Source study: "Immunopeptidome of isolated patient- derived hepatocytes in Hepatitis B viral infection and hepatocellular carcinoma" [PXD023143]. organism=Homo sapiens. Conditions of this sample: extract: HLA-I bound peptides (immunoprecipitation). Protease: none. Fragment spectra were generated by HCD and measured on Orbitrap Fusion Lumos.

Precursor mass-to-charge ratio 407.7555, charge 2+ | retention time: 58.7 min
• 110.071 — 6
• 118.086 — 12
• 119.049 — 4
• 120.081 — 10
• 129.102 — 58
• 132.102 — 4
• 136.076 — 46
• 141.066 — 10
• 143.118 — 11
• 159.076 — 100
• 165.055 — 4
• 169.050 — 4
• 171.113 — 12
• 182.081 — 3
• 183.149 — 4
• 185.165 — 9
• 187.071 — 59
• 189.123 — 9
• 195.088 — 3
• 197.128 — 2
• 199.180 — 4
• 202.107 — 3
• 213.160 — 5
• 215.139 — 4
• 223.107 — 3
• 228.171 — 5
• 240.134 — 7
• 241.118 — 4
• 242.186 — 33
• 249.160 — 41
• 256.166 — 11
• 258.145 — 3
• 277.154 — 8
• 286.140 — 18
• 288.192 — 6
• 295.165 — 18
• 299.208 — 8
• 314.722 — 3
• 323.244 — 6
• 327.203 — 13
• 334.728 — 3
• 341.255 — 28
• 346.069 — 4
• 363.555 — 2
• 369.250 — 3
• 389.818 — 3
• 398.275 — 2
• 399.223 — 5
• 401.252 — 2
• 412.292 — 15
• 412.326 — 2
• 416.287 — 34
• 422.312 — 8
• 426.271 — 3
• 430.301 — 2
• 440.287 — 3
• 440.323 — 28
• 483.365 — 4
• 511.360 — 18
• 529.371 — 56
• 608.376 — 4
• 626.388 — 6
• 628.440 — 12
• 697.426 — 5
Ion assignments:
y1: 118.086
y2: 189.123
y3: 288.192
y4: 416.287
y5: 529.371
y6: 628.440
y6 2+: 314.722
b2: 187.071
b3: 286.140
b4: 399.223
b6: 626.388
b7: 697.426
y2-H2O: 171.113
y4-H2O: 398.275
b6-H2O: 608.376
a2: 159.076
a3: 258.145
int(VL-CO): 185.165
int(VL): 213.160
int(KV): 228.171
int(LK): 242.186
int(KVA): 299.208
int(VLK): 341.255
int(AVLK): 412.292
int(VLKV): 440.323
Likeliest peptide: DAVLKVAV (prob. 99%)
Modified residues: none
Precursor error: +0.5 ppm
Share of listed intensity explained: 58%
Cleavages seen: 6 of 7
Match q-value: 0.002
From protein: Macrophage colony-stimulating factor 1 receptor (CSF1R, P07333)
Residues: 608-615
Neutral mass: 813.496 Da
Residues whose order the peaks leave open: D1-A2